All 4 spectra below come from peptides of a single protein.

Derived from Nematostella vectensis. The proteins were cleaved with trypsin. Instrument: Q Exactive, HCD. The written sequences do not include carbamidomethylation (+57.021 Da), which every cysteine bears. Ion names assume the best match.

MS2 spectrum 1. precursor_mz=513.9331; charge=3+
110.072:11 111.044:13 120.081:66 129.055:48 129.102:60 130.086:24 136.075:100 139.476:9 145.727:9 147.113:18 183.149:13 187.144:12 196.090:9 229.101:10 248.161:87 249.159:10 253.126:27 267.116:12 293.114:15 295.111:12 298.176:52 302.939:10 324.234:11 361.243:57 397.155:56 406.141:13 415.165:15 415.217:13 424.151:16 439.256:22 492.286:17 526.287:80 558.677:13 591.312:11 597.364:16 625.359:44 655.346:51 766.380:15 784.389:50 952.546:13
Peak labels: 147.113 [y1 +K], 248.161 [y2 +T], 361.243 [y3 +I], 492.286 [y4 +M], 655.346 [y5 +Y], 784.389 [y6 +E], 298.176 [b3 +SPL], 526.287 [b5 +LD], 625.359 [b6 +V], 129.102 [y1-H2O], 130.086 [y1-NH3], 766.380 [y6-H2O], 597.364 [a6], 267.116 [internal YM-CO], 293.114 [internal EY], 295.111 [internal YM], 406.141 [internal MEY-H2O], 424.151 [internal MEY], 439.256 [internal PLLD], 136.075 [imm Y]
Interpretation: SPLLDVMEYMITK - 99%

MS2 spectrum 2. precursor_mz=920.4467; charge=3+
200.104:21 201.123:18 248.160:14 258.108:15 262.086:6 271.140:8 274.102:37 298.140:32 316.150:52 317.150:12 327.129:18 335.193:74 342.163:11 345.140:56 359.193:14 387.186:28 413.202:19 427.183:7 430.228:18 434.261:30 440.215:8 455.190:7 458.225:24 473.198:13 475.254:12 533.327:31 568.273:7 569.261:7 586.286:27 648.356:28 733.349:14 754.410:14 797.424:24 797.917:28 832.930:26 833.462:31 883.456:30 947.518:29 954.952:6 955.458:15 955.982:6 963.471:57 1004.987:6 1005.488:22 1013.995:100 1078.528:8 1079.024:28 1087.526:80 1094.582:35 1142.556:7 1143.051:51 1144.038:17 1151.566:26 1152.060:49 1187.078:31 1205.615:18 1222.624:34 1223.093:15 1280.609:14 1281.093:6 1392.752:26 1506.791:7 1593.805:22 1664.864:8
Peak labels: 248.160 [y2 +TK], 335.193 [y3 +S], 434.261 [y4 +V], 533.327 [y5 +V], 648.356 [y6 +D], 833.462 [y8 +GK], 947.518 [y9 +N], 1094.582 [y10 +F], 1222.624 [y11 +Q], 1392.752 [y13 +GL], 1506.791 [y14 +N], 1593.805 [y15 +S], 797.424 [y15²⁺], 1664.864 [y16 +A], 832.930 [y16²⁺], 883.456 [y17²⁺ +T], 963.471 [y18²⁺ +C], 1013.995 [y19²⁺ +T], 1087.526 [y20²⁺ +F], 1151.566 [y21²⁺ +Q], 1187.078 [y22²⁺ +A], 201.123 [b2 +LS], 316.150 [b3 +D], 387.186 [b4 +A], 458.225 [b5 +A], 586.286 [b6 +Q], 733.349 [b7 +F], 1205.615 [y11-NH3], 954.952 [y18-NH3²⁺], 1004.987 [y19-H2O²⁺], 1005.488 [y19-NH3²⁺], 1078.528 [y20-H2O²⁺], 1079.024 [y20-NH3²⁺], 1142.556 [y21-H2O²⁺], 1143.051 [y21-NH3²⁺], 298.140 [b3-H2O], 440.215 [b5-H2O], 568.273 [b6-H2O], 569.261 [b6-NH3], 359.193 [a4], 430.228 [a5], 200.104 [internal AQ], 258.108 [internal DAA], 262.086 [internal TC], 271.140 [internal AAQ], 274.102 [internal SDA], 345.140 [internal SDAA], 1152.060 [y21²⁺+i]
Interpretation: LSDAAQFTCTASNGLQFNGKDVVSTK - 99%

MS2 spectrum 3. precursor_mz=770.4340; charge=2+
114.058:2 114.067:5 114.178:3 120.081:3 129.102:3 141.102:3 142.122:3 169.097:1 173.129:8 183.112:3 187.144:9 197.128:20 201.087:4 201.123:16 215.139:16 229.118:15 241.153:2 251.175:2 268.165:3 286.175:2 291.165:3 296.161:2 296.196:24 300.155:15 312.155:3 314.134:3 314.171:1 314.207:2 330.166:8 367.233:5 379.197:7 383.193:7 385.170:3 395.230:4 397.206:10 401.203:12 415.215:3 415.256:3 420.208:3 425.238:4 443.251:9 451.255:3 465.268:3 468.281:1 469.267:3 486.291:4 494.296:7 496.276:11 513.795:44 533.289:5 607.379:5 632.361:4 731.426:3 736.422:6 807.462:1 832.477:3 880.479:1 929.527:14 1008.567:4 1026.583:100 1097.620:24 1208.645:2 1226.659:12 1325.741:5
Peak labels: 291.165 [y3 +GSK], 420.208 [y4 +E], 533.289 [y5 +L], 632.361 [y6 +V], 731.426 [y7 +V], 832.477 [y8 +T], 929.527 [y9 +P], 465.268 [y9²⁺], 1026.583 [y10 +P], 513.795 [y10²⁺], 1097.620 [y11 +A], 1226.659 [y12 +E], 1325.741 [y13 +V], 215.139 [b2 +LT], 314.207 [b3 +V], 443.251 [b4 +E], 129.102 [y1-H2O], 1008.567 [y10-H2O], 1208.645 [y12-H2O], 197.128 [b2-H2O], 296.196 [b3-H2O], 425.238 [b4-H2O], 496.276 [b5-H2O], 187.144 [a2], 415.256 [a4], 141.102 [internal AP-CO], 169.097 [internal AP], 173.129 [internal TV-CO], 183.112 [internal TV-H2O], 201.087 [internal EA], 201.123 [internal TV], 229.118 [internal VE], 296.161 [internal PPT], 300.155 [internal VEA], 312.155 [internal TVE-H2O], 330.166 [internal TVE], 395.230 [internal PPTV], 397.206 [internal VEAP], 401.203 [internal TVEA], 494.296 [internal PPTVV], 607.379 [internal PPTVVL]
Interpretation: LTVEAPPTVVLEGSK - 99%

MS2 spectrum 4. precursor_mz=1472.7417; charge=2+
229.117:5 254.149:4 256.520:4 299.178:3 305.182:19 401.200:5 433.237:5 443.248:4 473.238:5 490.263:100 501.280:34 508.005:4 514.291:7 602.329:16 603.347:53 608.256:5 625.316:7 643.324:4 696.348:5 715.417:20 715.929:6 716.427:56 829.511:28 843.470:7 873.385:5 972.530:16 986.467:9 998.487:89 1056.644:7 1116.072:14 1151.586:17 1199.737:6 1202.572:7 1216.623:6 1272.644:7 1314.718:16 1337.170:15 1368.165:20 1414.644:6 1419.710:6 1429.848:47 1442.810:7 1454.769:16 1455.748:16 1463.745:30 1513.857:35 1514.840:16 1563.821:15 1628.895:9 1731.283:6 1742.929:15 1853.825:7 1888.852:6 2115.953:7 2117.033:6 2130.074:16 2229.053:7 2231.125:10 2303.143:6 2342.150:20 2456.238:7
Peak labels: 305.182 [y3 +TGK], 433.237 [y4 +Q], 490.263 [y5 +G], 603.347 [y6 +L], 716.427 [y7 +L], 829.511 [y8 +L], 1056.644 [y10 +QV], 1314.718 [y12 +EE], 1442.810 [y13 +K], 1513.857 [y14 +A], 1628.895 [y15 +D], 1742.929 [y16 +N], 2130.074 [y19 +CNL], 2231.125 [y20 +T], 1116.072 [y20²⁺], 1151.586 [y21²⁺ +A], 1272.644 [y23²⁺ +LE], 1337.170 [y24²⁺ +E], 401.200 [b4], 514.291 [b5 +L], 643.324 [b6 +E], 1202.572 [b11], 1888.852 [b17], 2115.953 [b19 +QV], 2229.053 [b20 +L], 2342.150 [b21 +L], 473.238 [y5-NH3], 254.149 [b3-H2O], 625.316 [b6-H2O], 696.348 [b7-H2O], 1463.745 [p-H2O²⁺], 229.117 [internal VE], 443.248 [internal TVEL]
Interpretation: ATVELEATCNLNDAKEEQVLLLGQTGK - 90%

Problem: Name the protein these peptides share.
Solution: Uncharacterized protein (NEMVEDRAFT_v1g236748, A7RYG0).

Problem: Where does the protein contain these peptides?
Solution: ATVELEATCNLNDAKEEQVLLLGQTGK (100-126), LSDAAQFTCTASNGLQFNGKDVVSTK (358-383), LTVEAPPTVVLEGSK (387-401), SPLLDVMEYMITK (626-638).

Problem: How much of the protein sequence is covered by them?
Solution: Coverage: 81 of 753 residues, 11%.